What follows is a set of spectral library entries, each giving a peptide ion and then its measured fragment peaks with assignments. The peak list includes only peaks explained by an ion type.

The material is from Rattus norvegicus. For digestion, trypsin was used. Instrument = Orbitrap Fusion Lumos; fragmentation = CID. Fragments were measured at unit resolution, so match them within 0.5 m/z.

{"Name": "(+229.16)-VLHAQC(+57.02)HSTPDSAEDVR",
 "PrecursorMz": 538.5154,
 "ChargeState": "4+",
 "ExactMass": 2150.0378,
 "mass": [274.17, 421.97, 442.26, 444.86, 492.68, 518.23, 525.11, 579.28, 623.46, 626.74, 632.23, 676.28, 791.35, 888.37, 889.34],
 "I": [0.436, 0.150, 0.026, 0.465, 0.169, 0.102, 0.083, 0.026, 0.287, 1.000, 0.238, 0.082, 0.027, 0.135, 0.035],
 "label": ["y2", "b9^3", "b2", "y8^2", "b11^3", "y4", "y14^3", "b3", "b9-18^2", "b15^3", "b9^2", "y6", "y7", "y8", "y8 isotope"]}
Confidence: very high